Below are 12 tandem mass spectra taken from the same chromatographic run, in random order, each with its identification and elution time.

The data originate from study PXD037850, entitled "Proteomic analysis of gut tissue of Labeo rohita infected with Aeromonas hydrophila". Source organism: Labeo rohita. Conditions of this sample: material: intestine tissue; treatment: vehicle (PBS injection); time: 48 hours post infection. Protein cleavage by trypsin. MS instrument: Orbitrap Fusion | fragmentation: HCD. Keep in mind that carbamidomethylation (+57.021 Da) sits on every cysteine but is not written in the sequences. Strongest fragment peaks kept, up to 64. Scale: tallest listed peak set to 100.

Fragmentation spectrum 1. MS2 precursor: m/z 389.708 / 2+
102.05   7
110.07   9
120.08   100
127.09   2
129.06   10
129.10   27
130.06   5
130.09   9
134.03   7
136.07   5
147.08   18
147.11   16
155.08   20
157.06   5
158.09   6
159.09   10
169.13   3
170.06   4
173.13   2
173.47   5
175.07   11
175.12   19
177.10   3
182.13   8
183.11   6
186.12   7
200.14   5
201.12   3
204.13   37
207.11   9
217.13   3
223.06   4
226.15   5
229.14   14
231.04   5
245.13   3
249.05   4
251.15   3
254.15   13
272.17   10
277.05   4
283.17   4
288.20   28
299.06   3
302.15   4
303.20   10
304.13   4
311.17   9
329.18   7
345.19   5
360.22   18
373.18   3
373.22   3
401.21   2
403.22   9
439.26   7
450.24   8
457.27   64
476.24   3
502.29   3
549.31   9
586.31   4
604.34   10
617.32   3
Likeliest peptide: SSFPGVGK - secure, 99%
Explained peaks:
  120.08 imm(F)
  127.09 int(PG-CO)
  129.10 y1-H2O+
  130.09 y1-NH3+
  147.08 a2+
  147.11 y1+
  155.08 int(PG)
  157.06 b2-H2O+
  175.07 b2+
  186.12 y2-H2O+
  204.13 y2+
  217.13 int(FP-CO)
  229.14 y5++
  245.13 int(FP)
  254.15 int(PGV)
  302.15 int(FPG)
  303.20 y3+
  304.13 b3-H2O+
  311.17 int(PGVG)
  360.22 y4+
  401.21 int(FPGV)
  457.27 y5+
  604.34 y6+
Retention time: 36.9 min

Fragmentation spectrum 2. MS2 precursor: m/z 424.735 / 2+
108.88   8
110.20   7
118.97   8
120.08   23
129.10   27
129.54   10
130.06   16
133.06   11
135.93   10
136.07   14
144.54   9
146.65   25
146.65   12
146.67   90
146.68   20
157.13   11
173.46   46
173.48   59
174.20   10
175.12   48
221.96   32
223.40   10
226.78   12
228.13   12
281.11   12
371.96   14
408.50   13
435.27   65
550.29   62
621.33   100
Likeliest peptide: GGLADLFR - probable, 95%
Explained peaks:
  120.08 imm(F)
  175.12 y1+
  228.13 b3+
  435.27 y3+
  550.29 y4+
  621.33 y5+
Retention time: 75.3 min

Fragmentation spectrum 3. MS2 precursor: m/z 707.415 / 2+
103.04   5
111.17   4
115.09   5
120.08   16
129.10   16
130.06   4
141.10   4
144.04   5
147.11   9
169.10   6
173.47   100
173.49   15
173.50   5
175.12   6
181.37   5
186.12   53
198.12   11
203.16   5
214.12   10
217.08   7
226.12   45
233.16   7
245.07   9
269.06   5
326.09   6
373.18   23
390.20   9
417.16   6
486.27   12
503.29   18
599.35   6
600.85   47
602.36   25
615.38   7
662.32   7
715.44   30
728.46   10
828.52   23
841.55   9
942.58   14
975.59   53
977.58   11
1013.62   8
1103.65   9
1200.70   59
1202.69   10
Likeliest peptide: NVPQFLIVLTGGR - secure, 99%
Explained peaks:
  120.08 imm(F)
  175.12 y1+
  186.12 a2+
  198.12 int(PQ-CO)
  214.12 b2+
  226.12 int(PQ)
  373.18 y4-NH3+
  390.20 y4+
  486.27 y5-NH3+
  503.29 y5+
  599.35 int(PQFLI)
  600.85 y11++
  602.36 y6+
  715.44 y7+
  828.52 y8+
  975.59 y9+
  1103.65 y10+
  1200.70 y11+
Retention time: 95.3 min

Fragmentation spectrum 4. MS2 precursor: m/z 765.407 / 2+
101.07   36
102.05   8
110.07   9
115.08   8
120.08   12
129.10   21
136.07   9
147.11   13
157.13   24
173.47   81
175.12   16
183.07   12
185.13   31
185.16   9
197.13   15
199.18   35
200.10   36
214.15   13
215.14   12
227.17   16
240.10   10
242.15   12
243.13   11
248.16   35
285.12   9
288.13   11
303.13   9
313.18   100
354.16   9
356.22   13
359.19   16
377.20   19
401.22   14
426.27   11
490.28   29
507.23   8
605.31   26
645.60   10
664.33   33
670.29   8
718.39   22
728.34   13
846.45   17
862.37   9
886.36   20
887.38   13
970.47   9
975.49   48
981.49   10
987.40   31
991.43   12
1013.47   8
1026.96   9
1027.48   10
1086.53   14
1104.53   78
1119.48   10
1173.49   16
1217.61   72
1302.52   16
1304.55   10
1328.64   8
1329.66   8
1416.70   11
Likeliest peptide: IAQLEEQLDIETK - secure, 99%
Explained peaks:
  101.07 imm(Q)
  102.05 imm(E)
  129.10 y1-H2O+
  147.11 y1+
  157.13 a2+
  185.13 b2+
  200.10 int(AQ)
  214.15 int(QL-CO)
  215.14 int(LE-CO)
  242.15 int(QL)
  243.13 int(LE)
  248.16 y2+
  313.18 b3+
  359.19 y3-H2O+
  377.20 y3+
  426.27 b4+
  490.28 y4+
  605.31 y5+
  664.33 y11-H2O++
  718.39 y6+
  846.45 y7+
  975.49 y8+
  1086.53 y9-H2O+
  1104.53 y9+
  1217.61 y10+
  1328.64 y11-NH3+
  1416.70 y12+
Retention time: 65.5 min

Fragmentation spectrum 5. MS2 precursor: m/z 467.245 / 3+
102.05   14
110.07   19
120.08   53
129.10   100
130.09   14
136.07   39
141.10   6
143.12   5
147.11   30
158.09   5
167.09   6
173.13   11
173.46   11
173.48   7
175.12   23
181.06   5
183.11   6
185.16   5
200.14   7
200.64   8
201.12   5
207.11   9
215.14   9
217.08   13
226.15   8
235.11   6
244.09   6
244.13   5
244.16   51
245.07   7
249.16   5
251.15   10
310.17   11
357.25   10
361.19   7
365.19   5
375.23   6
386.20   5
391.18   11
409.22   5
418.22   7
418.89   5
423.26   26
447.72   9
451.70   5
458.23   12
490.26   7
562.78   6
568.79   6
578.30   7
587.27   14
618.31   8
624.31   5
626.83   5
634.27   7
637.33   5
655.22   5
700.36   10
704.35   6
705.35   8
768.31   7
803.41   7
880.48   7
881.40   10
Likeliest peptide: FKDEDGTHLLPK - secure, 99%
Explained peaks:
  102.05 imm(E)
  110.07 imm(H)
  120.08 imm(F)
  129.10 y1-H2O+
  130.09 y1-NH3+
  147.11 y1+
  226.15 y2-H2O+
  244.16 y2+
  357.25 y3+
  418.22 y11+++
  562.78 y10++
  618.31 y11-NH3++
  626.83 y11++
  700.36 prec++
  880.48 y8+
Likely co-fragmented peptide: IHNVNISQDSIR [z=3] - y1+ 175.12, b2+ 251.15, b3+ 365.19, y3+ 375.23, y4+ 490.26, b5+ 578.30, y6+ 705.35
Retention time: 38.2 min

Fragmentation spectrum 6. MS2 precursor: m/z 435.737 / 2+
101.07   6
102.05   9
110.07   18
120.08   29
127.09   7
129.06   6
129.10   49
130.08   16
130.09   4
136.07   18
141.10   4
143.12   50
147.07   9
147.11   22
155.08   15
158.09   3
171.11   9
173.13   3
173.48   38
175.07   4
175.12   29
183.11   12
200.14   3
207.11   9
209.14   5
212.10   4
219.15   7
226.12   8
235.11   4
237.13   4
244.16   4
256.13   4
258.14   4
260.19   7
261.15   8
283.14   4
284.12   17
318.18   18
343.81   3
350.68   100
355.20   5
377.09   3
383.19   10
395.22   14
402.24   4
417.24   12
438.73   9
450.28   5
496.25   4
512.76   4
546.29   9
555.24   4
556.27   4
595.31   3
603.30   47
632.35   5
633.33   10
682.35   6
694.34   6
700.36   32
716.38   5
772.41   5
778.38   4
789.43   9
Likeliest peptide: GLPGEVGNK - secure, 99%
Explained peaks:
  102.05 imm(E)
  127.09 int(PG-CO)
  129.10 y1-H2O+
  130.08 y1-NH3+
  143.12 a2+
  147.11 y1+
  155.08 int(PG)
  171.11 b2+
  261.15 y2+
  284.12 int(PGE)
  318.18 y3+
  350.68 y7++
  383.19 int(PGEV)
  417.24 y4+
  546.29 y5+
  603.30 y6+
  682.35 y7-H2O+
  700.36 y7+
Retention time: 31.0 min

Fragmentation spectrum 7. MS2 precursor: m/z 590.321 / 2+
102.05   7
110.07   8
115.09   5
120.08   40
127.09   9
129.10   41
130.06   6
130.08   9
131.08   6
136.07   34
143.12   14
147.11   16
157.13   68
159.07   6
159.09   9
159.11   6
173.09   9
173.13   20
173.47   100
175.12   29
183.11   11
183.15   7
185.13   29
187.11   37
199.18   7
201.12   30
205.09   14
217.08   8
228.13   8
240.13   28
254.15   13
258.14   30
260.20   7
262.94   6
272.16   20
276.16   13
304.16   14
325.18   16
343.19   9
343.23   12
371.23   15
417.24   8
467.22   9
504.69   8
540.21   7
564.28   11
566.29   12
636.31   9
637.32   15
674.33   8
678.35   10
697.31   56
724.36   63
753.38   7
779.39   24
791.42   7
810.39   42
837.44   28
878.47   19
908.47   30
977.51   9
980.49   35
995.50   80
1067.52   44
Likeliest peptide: AISALSAVYER - secure, 99%
Explained peaks:
  102.05 imm(E)
  136.07 imm(Y)
  157.13 a2+
  175.12 y1+
  185.13 b2+
  254.15 b3-H2O+
  272.16 b3+
  304.16 y2+
  325.18 b4-H2O+
  343.19 b4+
  467.22 y3+
  566.29 y4+
  637.32 y5+
  724.36 y6+
  837.44 y7+
  908.47 y8+
  995.50 y9+
Likely co-fragmented peptide: ISGLIYEETR [z=2] - b2+ 201.12, b3+ 258.14, y2+ 276.16, b4+ 371.23, y5+ 697.31, y6+ 810.39, y8+ 980.49, y9+ 1067.52
Retention time: 59.5 min

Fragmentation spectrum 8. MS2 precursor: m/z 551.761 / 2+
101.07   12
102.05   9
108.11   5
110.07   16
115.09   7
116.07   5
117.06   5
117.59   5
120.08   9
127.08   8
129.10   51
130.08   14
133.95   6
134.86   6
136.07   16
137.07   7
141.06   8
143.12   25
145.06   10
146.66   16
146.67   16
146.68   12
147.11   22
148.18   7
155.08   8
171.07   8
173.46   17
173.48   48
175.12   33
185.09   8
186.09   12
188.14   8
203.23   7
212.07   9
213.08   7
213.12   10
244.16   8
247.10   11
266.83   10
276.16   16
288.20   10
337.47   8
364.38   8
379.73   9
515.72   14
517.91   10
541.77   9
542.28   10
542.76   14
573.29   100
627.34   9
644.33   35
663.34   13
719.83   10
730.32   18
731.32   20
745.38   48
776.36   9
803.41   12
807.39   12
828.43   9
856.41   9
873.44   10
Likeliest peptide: DGGQTAPAETR - secure, 99%
Explained peaks:
  101.07 imm(Q)
  102.05 imm(E)
  145.06 a2+
  175.12 y1+
  212.07 b3-H2O+
  276.16 y2+
  573.29 y5+
  644.33 y6+
  745.38 y7+
  856.41 y8-NH3+
  873.44 y8+
Retention time: 22.8 min

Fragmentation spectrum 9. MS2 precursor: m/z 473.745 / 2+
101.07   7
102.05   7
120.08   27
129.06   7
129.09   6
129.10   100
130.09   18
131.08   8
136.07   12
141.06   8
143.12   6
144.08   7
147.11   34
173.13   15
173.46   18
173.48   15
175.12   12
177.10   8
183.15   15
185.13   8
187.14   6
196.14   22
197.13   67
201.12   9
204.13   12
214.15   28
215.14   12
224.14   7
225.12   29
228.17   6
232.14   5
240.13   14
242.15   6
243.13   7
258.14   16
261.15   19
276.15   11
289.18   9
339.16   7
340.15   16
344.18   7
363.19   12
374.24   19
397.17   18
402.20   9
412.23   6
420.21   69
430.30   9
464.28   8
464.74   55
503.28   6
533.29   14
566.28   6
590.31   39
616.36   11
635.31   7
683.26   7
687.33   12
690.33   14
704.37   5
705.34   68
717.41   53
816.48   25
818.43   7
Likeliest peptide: QLDGLGSEK - secure, 99%
Explained peaks:
  101.07 a1+
  102.05 imm(E)
  129.10 y1-H2O+
  130.09 y1-NH3+
  147.11 y1+
  214.15 a2+
  224.14 b2-H2O+
  225.12 b2-NH3+
  242.15 b2+
  258.14 y2-H2O+
  276.15 y2+
  339.16 b3-H2O+
  340.15 b3-NH3+
  363.19 y3+
  397.17 b4-NH3+
  402.20 y4-H2O+
  420.21 y4+
  464.74 prec-H2O++
  533.29 y5+
  590.31 y6+
  687.33 y7-H2O+
  705.34 y7+
Likely co-fragmented peptide: KVTLELGGK [z=2] - y2+ 204.13, b2+ 228.17, y3+ 261.15, y4+ 374.24, y5+ 503.28, y6+ 616.36, y7+ 717.41, y8+ 816.48
Retention time: 33.3 min

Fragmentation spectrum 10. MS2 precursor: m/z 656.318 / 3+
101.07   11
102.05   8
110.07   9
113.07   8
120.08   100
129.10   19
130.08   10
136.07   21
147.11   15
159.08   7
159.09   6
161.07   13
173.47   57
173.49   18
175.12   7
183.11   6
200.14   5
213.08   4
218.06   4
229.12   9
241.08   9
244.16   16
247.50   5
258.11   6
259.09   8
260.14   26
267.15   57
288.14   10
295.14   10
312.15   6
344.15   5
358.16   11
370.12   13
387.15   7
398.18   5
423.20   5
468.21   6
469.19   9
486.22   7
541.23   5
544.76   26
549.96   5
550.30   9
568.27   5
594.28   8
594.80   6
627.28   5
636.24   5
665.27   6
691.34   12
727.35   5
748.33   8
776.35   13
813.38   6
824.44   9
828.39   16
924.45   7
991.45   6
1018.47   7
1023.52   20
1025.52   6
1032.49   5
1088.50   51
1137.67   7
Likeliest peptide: FFQEEVVPYHTQWEK - secure, 99%
Explained peaks:
  101.07 imm(Q)
  102.05 imm(E)
  110.07 imm(H)
  120.08 imm(F)
  129.10 y1-H2O+
  130.08 y1-NH3+
  136.07 imm(Y)
  147.11 y1+
  159.09 imm(W)
  229.12 int(EV)
  241.08 int(EE-H2O)
  258.11 int(QE)
  259.09 int(EE)
  267.15 a2+
  295.14 b2+
  358.16 int(EEV)
  387.15 int(QEE)
  398.18 int(PYH)
  423.20 b3+
  486.22 int(QEEV)
  544.76 y8++
  594.28 y9++
  691.34 y5+
  828.39 y6+
  991.45 y7+
  1088.50 y8+
Retention time: 66.6 min

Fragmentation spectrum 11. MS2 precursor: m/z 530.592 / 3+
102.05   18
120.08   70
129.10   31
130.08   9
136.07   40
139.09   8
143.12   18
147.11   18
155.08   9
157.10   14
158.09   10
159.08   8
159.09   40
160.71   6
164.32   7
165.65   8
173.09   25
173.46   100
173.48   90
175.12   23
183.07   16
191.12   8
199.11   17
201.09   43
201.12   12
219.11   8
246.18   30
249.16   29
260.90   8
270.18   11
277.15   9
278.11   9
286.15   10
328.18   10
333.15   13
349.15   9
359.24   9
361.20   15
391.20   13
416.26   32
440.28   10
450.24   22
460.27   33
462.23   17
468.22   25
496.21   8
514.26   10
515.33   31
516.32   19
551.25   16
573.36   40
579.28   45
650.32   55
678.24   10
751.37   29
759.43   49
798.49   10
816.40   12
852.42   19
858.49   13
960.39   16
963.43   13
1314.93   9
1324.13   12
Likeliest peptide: IYNAFETTAEQFR - secure, 99%
Explained peaks:
  102.05 imm(E)
  120.08 imm(F)
  136.07 imm(Y)
  158.09 y1-NH3+
  175.12 y1+
  249.16 a2+
  277.15 b2+
  333.15 int(NAF)
  349.15 int(YNA)
  391.20 b3+
  450.24 y3+
  462.23 b4+
  579.28 y4+
  650.32 y5+
  751.37 y6+
  852.42 y7+
Likely co-fragmented peptide: HSGSVTFDEIVGIAR [z=3] - y3+ 359.24, y4+ 416.26, y5+ 515.33, b9+ 960.39
Retention time: 71.4 min

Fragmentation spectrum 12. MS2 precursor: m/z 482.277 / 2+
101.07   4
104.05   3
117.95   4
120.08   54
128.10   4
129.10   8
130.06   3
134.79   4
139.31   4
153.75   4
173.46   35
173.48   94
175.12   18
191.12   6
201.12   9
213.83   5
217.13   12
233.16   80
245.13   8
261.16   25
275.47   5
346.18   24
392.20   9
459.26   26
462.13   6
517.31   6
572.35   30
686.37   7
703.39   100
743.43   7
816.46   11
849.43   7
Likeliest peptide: FIMLLGNR - secure, 99%
Explained peaks:
  104.05 imm(M)
  120.08 imm(F)
  175.12 y1+
  217.13 int(IM-CO)
  233.16 a2+
  245.13 int(IM)
  261.16 b2+
  346.18 y3+
  392.20 b3+
  459.26 y4+
  572.35 y5+
  703.39 y6+
Retention time: 71.0 min